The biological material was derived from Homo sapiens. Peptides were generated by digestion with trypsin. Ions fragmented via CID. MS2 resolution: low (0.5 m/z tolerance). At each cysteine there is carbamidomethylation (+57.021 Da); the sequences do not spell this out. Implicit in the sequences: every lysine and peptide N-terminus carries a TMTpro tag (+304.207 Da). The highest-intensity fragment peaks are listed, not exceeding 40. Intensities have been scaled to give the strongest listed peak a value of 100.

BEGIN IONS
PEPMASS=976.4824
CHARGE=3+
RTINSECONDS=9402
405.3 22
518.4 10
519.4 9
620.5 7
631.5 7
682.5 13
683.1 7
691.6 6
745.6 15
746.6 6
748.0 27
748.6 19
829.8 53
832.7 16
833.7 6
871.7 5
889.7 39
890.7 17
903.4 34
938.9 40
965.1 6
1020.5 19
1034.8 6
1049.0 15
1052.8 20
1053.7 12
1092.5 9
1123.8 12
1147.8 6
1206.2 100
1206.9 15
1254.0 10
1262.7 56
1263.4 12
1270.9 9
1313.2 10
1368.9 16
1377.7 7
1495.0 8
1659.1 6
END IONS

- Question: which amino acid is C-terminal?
  Residue: arginine (R).

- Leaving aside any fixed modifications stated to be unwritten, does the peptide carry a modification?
  None.

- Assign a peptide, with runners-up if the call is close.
  1. DVTGPDEESFLYFAYGSNLLTER (99%)

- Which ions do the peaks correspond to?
  405.3 [y3], 518.4 [y4], 620.5 [b3], 631.5 [y5], 691.6 [b10^2], 745.6 [y6], 746.6 [y6+i], 748.0 [b11^2], 829.8 [b12^2], 832.7 [y7], 833.7 [y7+i], 889.7 [y8 or b6], 903.4 [b13^2], 938.9 [b14^2], 1020.5 [y17^2 or b15^2], 1034.8 [y9-18], 1049.0 [b16^2], 1052.8 [y9], 1053.7 [y9+i], 1123.8 [y10], 1147.8 [b8], 1270.9 [y11], 1495.0 [b11]

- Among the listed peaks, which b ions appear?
  b3, b8, b10, b11, b12, b13, b14 and b16.

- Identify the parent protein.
  Gamma-glutamylcyclotransferase (GGCT, O75223), residues 8 to 30.